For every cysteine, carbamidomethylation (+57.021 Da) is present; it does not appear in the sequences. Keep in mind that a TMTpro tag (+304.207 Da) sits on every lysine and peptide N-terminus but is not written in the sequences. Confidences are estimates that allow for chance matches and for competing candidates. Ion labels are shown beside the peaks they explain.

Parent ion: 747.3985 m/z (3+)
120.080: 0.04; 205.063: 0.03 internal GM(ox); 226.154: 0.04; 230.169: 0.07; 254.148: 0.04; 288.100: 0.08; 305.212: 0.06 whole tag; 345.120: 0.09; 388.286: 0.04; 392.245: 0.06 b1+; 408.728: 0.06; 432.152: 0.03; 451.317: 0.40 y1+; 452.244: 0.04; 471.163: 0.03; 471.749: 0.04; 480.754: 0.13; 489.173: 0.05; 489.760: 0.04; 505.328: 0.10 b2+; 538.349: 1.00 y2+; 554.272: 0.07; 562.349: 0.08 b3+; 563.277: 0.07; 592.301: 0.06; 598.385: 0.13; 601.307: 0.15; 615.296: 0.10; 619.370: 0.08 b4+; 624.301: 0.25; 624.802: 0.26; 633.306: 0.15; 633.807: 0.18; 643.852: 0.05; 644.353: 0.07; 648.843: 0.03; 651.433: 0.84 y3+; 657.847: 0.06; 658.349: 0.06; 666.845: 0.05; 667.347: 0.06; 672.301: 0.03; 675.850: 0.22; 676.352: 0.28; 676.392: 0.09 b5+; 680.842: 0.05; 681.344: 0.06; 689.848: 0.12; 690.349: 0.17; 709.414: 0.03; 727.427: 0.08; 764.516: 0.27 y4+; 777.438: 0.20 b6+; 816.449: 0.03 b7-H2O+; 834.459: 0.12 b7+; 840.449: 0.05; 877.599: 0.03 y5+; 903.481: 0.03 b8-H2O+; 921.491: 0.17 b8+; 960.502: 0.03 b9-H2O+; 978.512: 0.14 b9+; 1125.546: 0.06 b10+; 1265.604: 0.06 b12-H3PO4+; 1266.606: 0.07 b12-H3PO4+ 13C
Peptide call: SLGGGTGSGM(ox)GT(ph)LLISK - favoured; SLGGGTGSGM(ox)GT(ph)LLLSK - outside chance
Measured neutral mass: 2239.174 Da

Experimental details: Phosphoproteomics runs (pSer/pThr/pTyr) of TMT-labelled multiplexed samples, acquired in several TMT batches, each fractionated before LC-MS. TMT-labelled peptides enriched for phosphopeptides (pS/pT/pY), fractionated, analysed by LC-MS with a 180 min gradient. Conditions of this sample: fraction: 6. Proteins were cut into peptides with trypsin. Peptide fragmentation: HCD.